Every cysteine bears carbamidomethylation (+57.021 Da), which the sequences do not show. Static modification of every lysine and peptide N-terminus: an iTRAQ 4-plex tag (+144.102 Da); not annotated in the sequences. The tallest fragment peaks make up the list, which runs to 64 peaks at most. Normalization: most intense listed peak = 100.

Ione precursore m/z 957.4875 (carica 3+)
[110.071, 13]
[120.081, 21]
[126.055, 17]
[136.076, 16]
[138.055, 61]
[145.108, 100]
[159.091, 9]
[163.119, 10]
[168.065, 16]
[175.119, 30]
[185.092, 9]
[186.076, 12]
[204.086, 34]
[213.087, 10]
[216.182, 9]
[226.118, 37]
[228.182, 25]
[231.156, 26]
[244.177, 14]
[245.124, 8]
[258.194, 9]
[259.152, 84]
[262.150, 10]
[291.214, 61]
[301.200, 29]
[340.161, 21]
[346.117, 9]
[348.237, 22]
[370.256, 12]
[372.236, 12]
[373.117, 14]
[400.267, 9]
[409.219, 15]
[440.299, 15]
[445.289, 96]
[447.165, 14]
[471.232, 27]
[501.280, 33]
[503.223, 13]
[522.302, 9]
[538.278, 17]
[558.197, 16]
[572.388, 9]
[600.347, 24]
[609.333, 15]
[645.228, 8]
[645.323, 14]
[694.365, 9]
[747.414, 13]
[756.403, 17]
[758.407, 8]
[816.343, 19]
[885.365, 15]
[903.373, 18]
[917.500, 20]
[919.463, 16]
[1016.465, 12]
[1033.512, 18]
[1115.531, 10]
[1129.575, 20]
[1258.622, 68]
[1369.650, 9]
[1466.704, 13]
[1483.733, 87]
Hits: {"NPDCGQSLVKPQPQNYFSLFSR": "confident, 99%"}
PTMs: only the fixed ones
Calculated monoisotopic mass: 2869.4425 Da
Precursor error: -0.6 ppm
Cleavages seen: 16 of 21
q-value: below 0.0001
Source protein: Ovochymase-2 (Ovch2, Q7M761)
Location: 30-51
Taxon: Mus musculus
Precursor neutral mass: 2869.441 Da
Residues whose order the peaks leave open: P2-D3, C4-Q6, P11-Q12, P13-Q14
Peak annotations:
mz,ion
120.081,imm(F)
136.076,imm(Y)
145.108,tag ion
175.119,y1
231.156,a1
245.124,y2-NH3
259.152,b1
262.150,y2
340.161,internal PQN
346.117,internal CGQ
373.117,internal PDC
409.219,y3
471.232,b3
503.223,internal PQNY
522.302,y4
558.197,internal PDCGQ
572.388,internal SLVK
609.333,y5
645.228,internal PDCGQS
694.365,b10 2+
756.403,y6
816.343,b6
885.365,b7-H2O
903.373,b7
919.463,y7
1016.465,b8
1033.512,y8
1115.531,b9
1258.622,y10
1369.650,y11-NH3
1466.704,y12-NH3
1483.733,y12

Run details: The sample derives from Mus musculus. Sample details: material: sperm; itraq mix: Cmtm4 knockout and wild type. The peptides result from digestion with trypsin. What were the spectra measured on? Q Exactive.